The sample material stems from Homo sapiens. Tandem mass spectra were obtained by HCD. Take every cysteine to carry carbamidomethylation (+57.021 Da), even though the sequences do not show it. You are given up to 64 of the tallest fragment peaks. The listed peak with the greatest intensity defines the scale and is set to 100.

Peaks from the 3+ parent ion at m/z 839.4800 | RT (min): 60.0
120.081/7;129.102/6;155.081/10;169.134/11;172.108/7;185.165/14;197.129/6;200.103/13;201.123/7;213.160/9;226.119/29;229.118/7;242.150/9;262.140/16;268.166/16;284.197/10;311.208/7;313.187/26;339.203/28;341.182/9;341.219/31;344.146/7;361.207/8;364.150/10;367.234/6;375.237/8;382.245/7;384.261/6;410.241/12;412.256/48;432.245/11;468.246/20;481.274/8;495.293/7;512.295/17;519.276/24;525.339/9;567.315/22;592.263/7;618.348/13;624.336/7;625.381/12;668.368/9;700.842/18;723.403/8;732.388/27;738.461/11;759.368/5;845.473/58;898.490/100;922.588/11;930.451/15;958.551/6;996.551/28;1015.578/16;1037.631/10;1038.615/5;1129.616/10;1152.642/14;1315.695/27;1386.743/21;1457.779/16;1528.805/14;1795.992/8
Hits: {"VIQALPVPGLAAAYDDALLIHSLR": 0.99}
Chemical formula: C116H190N30O32
Calculated monoisotopic mass: 2515.4162 Da
Error: +0.8 ppm
Backbone bonds with an ion: 15 of 23
From protein: Interferon-inducible GTPase 5 (IRGC, Q6NXR0)
Protein positions: 276-299
Neutral mass: 2515.418 Da
Stretches of unproven order: V1-I2, P6-V7, P8-L10, A17-L18, S22-R24
What each peak is: 375.24 y3, 512.30 y4, 625.38 y5, 313.19 y5(2+), 738.46 y6, 922.59 y8, 1152.64 y10, 1315.70 y11, 1386.74 y12, 1457.78 y13, 1528.81 y14, 1795.99 y17, 898.49 y17(2+), 996.55 y19(2+), 213.16 b2, 341.22 b3, 412.26 b4, 525.34 b5, 185.17 a2, 384.26 a4, 155.08 internal PG, 169.13 internal PV-CO, 172.11 internal QA-CO, 197.13 internal PV, 200.10 internal QA, 201.12 internal SL, 242.15 internal IQ, 268.17 internal PGL, 339.20 internal PGLA, 367.23 internal VPGL, 410.24 internal QALP, 481.27 internal PGLAAA